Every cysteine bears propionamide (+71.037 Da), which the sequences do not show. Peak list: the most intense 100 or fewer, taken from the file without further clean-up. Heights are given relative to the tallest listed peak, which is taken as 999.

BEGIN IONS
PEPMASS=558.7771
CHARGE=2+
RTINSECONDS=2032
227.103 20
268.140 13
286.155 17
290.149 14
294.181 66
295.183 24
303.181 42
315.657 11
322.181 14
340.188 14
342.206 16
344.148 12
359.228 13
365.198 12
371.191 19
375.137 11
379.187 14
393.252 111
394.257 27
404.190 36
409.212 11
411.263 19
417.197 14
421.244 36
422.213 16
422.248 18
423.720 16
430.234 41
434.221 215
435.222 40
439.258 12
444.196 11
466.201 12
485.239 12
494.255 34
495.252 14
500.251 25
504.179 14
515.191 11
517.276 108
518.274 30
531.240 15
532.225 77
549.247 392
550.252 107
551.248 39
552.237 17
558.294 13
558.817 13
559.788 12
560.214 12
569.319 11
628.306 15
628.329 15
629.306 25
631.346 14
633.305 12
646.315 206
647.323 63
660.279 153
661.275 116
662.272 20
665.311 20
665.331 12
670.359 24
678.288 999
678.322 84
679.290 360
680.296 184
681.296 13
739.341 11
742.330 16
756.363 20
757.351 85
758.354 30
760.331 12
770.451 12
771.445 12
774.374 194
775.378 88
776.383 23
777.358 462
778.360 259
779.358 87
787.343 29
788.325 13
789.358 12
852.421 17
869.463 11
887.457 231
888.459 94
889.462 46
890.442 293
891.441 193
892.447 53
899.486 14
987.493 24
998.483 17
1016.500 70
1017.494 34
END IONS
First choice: EPLVEDMQR
Probability correct: 0.99
Chemical formula: C46H77N13O17S
Calculated monoisotopic mass: 1115.5281 Da
Protein match: Apolipoprotein E (APOE, P02649)
Location: 284-292
Identified fragments: [(303.181, "y2"), (434.221, "y3"), (549.247, "y4"), (678.288, "y5"), (777.358, "y6"), (890.442, "y7"), (987.493, "y8"), (494.255, "y8 2+"), (227.103, "b2"), (340.188, "b3"), (439.258, "b4"), (286.155, "y2-NH3"), (417.197, "y3-NH3"), (531.240, "y4-H2O"), (532.225, "y4-NH3"), (660.279, "y5-H2O"), (760.331, "y6-NH3"), (485.239, "y8-H2O 2+"), (322.181, "b3-H2O"), (421.244, "b4-H2O"), (665.311, "b6-H2O"), (411.263, "a4"), (342.206, "int LVE"), (344.148, "int VED"), (375.137, "int DMQ"), (504.179, "int EDMQ"), (422.248, "b4-H2O iso1"), (435.222, "y3 iso1"), (550.252, "y4 iso1"), (679.290, "y5 iso1"), (680.296, "y5 iso2"), (681.296, "y5 iso3"), (778.360, "y6 iso1"), (779.358, "y6 iso2"), (891.441, "y7 iso1"), (892.447, "y7 iso2")]

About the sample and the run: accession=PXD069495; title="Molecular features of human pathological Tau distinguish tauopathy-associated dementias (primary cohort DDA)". The sample derives from Homo sapiens. Conditions of this sample: material: cerebral cortex; clinical group: Alzheimer disease; extract: sarkosyl-insoluble fraction. Protease for the digest: trypsin. Mass spectrometer used: timsTOF Pro.